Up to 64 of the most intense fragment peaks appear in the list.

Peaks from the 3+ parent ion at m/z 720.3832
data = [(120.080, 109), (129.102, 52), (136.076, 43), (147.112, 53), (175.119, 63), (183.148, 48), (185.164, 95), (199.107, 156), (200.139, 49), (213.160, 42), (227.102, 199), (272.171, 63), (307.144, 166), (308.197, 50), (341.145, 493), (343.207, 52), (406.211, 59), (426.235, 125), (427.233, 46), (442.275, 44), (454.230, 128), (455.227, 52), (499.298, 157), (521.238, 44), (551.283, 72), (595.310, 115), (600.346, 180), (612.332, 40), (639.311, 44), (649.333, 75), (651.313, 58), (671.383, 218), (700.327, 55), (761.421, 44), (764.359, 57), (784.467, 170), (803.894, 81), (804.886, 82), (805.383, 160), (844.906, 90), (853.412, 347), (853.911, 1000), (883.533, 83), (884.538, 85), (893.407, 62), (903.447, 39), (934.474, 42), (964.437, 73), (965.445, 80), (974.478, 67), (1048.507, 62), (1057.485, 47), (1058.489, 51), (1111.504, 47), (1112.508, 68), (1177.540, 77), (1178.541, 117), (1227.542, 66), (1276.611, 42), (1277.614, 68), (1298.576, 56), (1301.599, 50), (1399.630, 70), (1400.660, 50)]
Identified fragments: 175.12 = y1 +R | 272.17 = y2 +P | 343.21 = y3 +A | 442.28 = y4 +V | 499.30 = y5 +G | 600.35 = y6 +T | 671.38 = y7 +A | 784.47 = y8 +L | 883.53 = y9 +V | 612.33 = b6 | 1048.51 = b10 | 1177.54 = b11 +E | 1276.61 = b12 +V | 595.31 = b6-NH3 | 136.08 = imm. Y | 884.54 = y9 isotope
Matches:
1. VAAQELTGYDEVVLATGVAPR (0.99)
Formula: C95H155N25O32; Calculated monoisotopic mass: 2158.1270 Da; Precursor mass error: +0.4 ppm; Share of listed intensity explained: 22%; Bonds covered: 12 of 20; Taxon: Mycobacterium tuberculosis; Measured neutral mass: 2158.128 Da; Order not shown by the fragments: V1-L6, T7-D10

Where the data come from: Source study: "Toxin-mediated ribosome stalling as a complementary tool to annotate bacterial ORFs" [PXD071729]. Taxon: Mycobacterium tuberculosis H37Rv. Peptides were generated by digestion with trypsin. The experiment used Orbitrap Eclipse as its mass spectrometer.